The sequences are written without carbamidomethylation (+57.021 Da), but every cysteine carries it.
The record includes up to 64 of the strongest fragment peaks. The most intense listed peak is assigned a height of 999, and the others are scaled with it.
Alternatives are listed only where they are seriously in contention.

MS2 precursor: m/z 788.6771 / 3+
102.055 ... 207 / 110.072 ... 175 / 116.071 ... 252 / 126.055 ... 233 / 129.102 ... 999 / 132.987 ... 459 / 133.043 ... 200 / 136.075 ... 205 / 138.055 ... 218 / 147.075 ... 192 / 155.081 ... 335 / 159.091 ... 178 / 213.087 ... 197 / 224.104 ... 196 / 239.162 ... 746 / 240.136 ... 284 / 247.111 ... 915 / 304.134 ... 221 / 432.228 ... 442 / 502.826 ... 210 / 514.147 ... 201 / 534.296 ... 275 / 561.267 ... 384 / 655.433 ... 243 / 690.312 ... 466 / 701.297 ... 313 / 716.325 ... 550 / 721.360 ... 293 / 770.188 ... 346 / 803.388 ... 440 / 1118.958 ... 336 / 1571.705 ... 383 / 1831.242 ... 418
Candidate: WVRCNPDSNSANCLEEKGPM - fairly confident, 90%
Formula: C96H150N30O34S3; Theoretical neutral mass: 2363.0093 Da; Matched intensity: 37%; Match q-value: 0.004; Observed mass: 2363.009 Da
What each peak is: 247.11: y2, 716.33: b5, 690.31: y6, 432.23: y4, 803.39: y7, 561.27: y5, 701.30: b12++, 304.13: y3, 102.06: imm(E), 133.04: imm(C(cam)), 159.09: imm(W)

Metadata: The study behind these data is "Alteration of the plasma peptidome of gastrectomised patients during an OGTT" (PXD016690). Species of origin: Homo sapiens. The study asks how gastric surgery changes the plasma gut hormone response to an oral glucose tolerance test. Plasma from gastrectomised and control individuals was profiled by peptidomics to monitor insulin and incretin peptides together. Conditions of this sample: material: blood plasma; extract: acetonitrile precipitation and HLB solid-phase extraction (peptides). Protease digestion: not performed. Data were collected on Q Exactive.